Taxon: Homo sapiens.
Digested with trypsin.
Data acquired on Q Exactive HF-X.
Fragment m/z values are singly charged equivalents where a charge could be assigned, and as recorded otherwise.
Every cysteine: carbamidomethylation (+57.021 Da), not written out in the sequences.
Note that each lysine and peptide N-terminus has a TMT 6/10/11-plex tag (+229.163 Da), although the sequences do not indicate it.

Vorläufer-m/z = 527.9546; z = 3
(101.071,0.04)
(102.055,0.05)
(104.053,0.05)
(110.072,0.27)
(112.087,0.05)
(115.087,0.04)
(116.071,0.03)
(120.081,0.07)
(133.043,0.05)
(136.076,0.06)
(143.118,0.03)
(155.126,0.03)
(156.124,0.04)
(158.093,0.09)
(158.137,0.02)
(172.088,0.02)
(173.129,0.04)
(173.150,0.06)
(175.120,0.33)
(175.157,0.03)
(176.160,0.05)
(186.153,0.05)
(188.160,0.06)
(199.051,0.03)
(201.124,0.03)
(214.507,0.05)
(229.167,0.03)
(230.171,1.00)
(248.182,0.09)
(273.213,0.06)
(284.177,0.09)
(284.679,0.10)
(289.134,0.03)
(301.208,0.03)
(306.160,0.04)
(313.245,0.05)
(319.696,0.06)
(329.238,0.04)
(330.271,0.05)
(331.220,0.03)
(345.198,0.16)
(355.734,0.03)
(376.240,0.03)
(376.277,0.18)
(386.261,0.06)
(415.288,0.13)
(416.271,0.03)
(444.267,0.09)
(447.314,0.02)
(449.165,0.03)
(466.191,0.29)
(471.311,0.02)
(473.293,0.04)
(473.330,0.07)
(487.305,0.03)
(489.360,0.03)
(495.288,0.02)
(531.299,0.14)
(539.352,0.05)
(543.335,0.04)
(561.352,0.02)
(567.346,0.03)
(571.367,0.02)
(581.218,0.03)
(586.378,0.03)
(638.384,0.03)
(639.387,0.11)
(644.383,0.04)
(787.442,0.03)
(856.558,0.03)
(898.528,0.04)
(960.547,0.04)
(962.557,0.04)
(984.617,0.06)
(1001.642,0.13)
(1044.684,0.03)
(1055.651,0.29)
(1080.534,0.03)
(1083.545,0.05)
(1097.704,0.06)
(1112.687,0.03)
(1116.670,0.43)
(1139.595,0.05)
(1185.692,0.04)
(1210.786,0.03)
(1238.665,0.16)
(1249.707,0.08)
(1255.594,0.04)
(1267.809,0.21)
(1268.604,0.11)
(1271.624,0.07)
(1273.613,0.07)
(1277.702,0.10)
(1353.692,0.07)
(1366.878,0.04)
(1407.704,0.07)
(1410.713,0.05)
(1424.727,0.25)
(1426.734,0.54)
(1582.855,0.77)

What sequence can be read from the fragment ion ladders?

The uncharged mass of the precursor at m/z 527.9546 (3+) is 1580.842 Da.

y series from the C-terminal end, starting value H2O + H+ (19.018):
y1 175.120: +156.102 = R
y2 306.160: +131.040 = M
y3 466.191: +160.031 = C(+57.02)
y4 581.218: +115.027 = D
The gap from the last y ion to the whole peptide (MH+) is 1000.63, which corresponds to a stretch that the mass alone does not identify

b ions read from the N-terminal end; the starting point is a proton (1.007):
b1 345.198: +344.191 = D with the terminal +229.16
b2 444.267: +99.069 = V
b3 531.299: +87.032 = S
b4 644.383: +113.084 = L/I
b5 1001.642: +357.259 = K(+229.16)
b6 1116.670: +115.028 = D
How far from the last b ion to MH+ minus water? 447.17 = a stretch that the mass alone does not identify

The peptide that matches is DVSLKDCMR, with a calculated mass of 1580.842 Da. The ladders do not distinguish L from I.

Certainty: 0.99
Peak assignments:
m/z 175.120: y1
m/z 306.160: y2
m/z 466.191: y3
m/z 581.218: y4
m/z 345.198: b1
m/z 444.267: b2
m/z 531.299: b3
m/z 644.383: b4
m/z 1001.642: b5
m/z 1116.670: b6
m/z 158.093: y1-NH3
m/z 289.134: y2-NH3
m/z 449.165: y3-NH3
m/z 984.617: b5-NH3
m/z 416.271: a2
m/z 586.378: LKD internal
m/z 104.053: imm. M
m/z 112.087: imm. R-NH3
m/z 133.043: imm. C(cam)
m/z 230.171: tag ion